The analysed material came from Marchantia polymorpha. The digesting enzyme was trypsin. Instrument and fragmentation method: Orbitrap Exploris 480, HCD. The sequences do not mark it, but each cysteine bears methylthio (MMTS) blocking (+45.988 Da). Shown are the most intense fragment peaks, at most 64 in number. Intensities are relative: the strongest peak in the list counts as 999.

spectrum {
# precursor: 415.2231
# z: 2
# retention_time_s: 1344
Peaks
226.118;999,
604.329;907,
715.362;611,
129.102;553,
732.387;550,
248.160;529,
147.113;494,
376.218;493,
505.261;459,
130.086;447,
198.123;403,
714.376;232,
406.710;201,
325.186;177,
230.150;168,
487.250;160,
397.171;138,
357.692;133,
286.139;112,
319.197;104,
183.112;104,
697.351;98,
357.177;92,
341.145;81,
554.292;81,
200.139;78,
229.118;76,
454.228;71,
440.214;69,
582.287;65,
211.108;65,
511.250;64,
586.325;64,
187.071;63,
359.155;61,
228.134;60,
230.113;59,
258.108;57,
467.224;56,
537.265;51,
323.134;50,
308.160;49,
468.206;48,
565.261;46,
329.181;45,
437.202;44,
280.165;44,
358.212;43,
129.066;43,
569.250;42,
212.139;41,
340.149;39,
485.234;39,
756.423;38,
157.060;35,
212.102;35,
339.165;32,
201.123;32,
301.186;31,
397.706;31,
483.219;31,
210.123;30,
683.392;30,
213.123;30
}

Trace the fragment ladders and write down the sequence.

The neutral mass calculated from the precursor m/z 415.2231 and charge 2+ is 828.432 Da.

y series, read from the C-terminus, beginning at water plus a proton (19.018):
y1 147.113: +128.095 = K
y2 248.160: +101.047 = T
y3 319.197: +71.037 = A
y4 376.218: +57.021 = G
y5 505.261: +129.043 = E
y6 604.329: +99.068 = V
y7 732.387: +128.058 = Q
Remainder from the last y ion to MH+: 97.05 = P

b ladder, read from the N-terminal end, beginning with a proton (1.007):
b2 226.118: +225.111 = perhaps P + Q (order unknown)
b3 325.186: +99.068 = V
b4 454.228: +129.042 = E
b5 511.250: +57.022 = G
b6 582.287: +71.037 = A
Interval from the last b ion to the full peptide (MH+ less H2O): 229.14 = perhaps K + T (order unknown)

The peptide PQVEGATK is the match, with a theoretical mass of 828.434 Da.

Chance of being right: 99%
Peak labels: 147.113 y(1); 248.160 y(2); 319.197 y(3); 376.218 y(4); 505.261 y(5); 604.329 y(6); 732.387 y(7); 226.118 b(2); 325.186 b(3); 454.228 b(4); 511.250 b(5); 582.287 b(6); 129.102 y(1)-H2O; 130.086 y(1)-NH3; 230.150 y(2)-H2O; 301.186 y(3)-H2O; 358.212 y(4)-H2O; 487.250 y(5)-H2O; 714.376 y(7)-H2O; 715.362 y(7)-NH3; 357.692 y(7)-H2O²⁺; 308.160 b(3)-NH3; 437.202 b(4)-NH3; 565.261 b(6)-NH3; 198.123 a(2); 554.292 a(6); 406.710 parent-NH3²⁺; 129.066 internal GA; 187.071 internal EG; 200.139 internal QV-CO; 201.123 internal VE-CO; 211.108 internal VE-H2O; 212.102 internal GAT-H2O; 228.134 internal QV; 229.118 internal VE; 230.113 internal GAT; 258.108 internal EGA; 286.139 internal VEG; 339.165 internal QVE-H2O; 357.177 internal QVE; 359.155 internal EGAT